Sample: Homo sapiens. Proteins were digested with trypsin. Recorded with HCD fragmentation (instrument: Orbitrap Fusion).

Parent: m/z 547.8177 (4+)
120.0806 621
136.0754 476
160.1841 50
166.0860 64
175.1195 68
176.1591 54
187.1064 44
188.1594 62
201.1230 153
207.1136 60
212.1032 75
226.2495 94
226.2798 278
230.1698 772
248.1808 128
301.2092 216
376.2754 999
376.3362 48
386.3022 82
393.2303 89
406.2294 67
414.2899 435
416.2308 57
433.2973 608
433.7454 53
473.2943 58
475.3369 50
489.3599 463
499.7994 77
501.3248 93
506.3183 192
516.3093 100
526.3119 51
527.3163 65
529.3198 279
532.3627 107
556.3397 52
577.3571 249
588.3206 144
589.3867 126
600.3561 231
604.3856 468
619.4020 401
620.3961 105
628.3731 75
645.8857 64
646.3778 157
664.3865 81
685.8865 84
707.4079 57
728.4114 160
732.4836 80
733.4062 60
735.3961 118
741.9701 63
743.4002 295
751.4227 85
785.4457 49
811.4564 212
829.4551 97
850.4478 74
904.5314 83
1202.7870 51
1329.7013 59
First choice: [TMT6plex]-AIYSSFK[TMT6plex]DDVDLK[TMT6plex] (almost certain, 99%)
PTMs: a TMT 6/10/11-plex tag on the N-terminus, a TMT 6/10/11-plex tag on K7 and a TMT 6/10/11-plex tag on K13
Formula: C92[13C]12H165N18[15N]3O29
Theoretical neutral mass: 2187.2396 Da
Precursor error: +1.0 ppm
Intensity explained: 54%
Cleavages seen: 12 of 12
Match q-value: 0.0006
Protein: Kin of IRRE-like protein 1 (KIRREL1, Q96J84)
What each peak is: 120.0806 is imm. F | 136.0754 is imm. Y | 230.1698 is intact tag | 301.2092 is b1+ | 376.2754 is y1+ | 414.2899 is b2+ | 473.2943 is internal-K[TMT6plex]D | 489.3599 is y2+ | 577.3571 is b3+ | 588.3206 is internal-K[TMT6plex]DD | 604.3856 is y3+ | 628.3731 is b7++ | 645.8857 is y7++ | 646.3778 is b4-H2O+ | 664.3865 is b4+ | 685.8865 is b8++ | 733.4062 is b5-H2O+ | 743.4002 is b9++ | 751.4227 is b5+ | 850.4478 is b11++